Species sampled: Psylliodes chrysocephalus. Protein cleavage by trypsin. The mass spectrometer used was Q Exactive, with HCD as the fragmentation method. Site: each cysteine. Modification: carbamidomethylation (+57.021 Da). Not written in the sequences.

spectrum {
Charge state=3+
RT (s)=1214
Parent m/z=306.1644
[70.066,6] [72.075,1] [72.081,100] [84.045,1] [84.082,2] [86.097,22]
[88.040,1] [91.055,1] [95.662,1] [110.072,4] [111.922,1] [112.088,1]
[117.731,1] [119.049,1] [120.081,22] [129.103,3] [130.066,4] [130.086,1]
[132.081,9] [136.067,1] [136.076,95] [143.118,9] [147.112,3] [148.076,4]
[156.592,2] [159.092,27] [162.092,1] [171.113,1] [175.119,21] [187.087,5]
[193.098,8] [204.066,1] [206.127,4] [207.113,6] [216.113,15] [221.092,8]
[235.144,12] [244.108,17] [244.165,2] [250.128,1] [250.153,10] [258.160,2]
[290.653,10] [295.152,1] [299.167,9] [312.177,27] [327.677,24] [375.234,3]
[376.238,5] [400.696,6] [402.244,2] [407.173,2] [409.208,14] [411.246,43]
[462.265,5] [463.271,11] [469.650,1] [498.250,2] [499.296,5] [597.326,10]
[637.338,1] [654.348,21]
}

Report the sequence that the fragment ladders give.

The precursor has m/z 306.1644 and charge 3+, which gives a neutral mass of 915.471 Da.

y ions in order from the C-terminus, measured from water plus a proton (19.018):
y1 175.119: +156.101 = R
y2 312.177: +137.058 = H
y3 411.246: +99.069 = V
y4 597.326: +186.080 = W
y5 654.348: +57.022 = G
From: last y ion; to: whole peptide (MH+); difference: 262.13 = possibly V + Y

Sequence with mass gaps: (262.13 Da)GWVHR.

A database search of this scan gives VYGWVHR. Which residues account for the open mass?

VY weighs 262.132, for the gap of 262.13.
Its calculated mass is 915.472 Da, and the precursor gives 915.471.

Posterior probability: 99%
Ion assignments:
| m/z | ion |
|---|---|
| 175.119 | y(1) |
| 312.177 | y(2) |
| 156.592 | y(2)(2+) |
| 411.246 | y(3) |
| 206.127 | y(3)(2+) |
| 597.326 | y(4) |
| 299.167 | y(4)(2+) |
| 654.348 | y(5) |
| 327.677 | y(5)(2+) |
| 409.208 | y(6)(2+) |
| 295.152 | y(2)-NH3 |
| 290.653 | y(4)-NH3(2+) |
| 400.696 | y(6)-NH3(2+) |
| 235.144 | a(2) |
| 193.098 | internal YG-CO |
| 216.113 | internal GW-CO |
| 221.092 | internal YG |
| 244.108 | internal GW |
| 407.173 | internal YGW |
| 72.081 | imm V |
| 110.072 | imm H |
| 112.088 | imm R-NH3 |
| 136.076 | imm Y |
| 159.092 | imm W |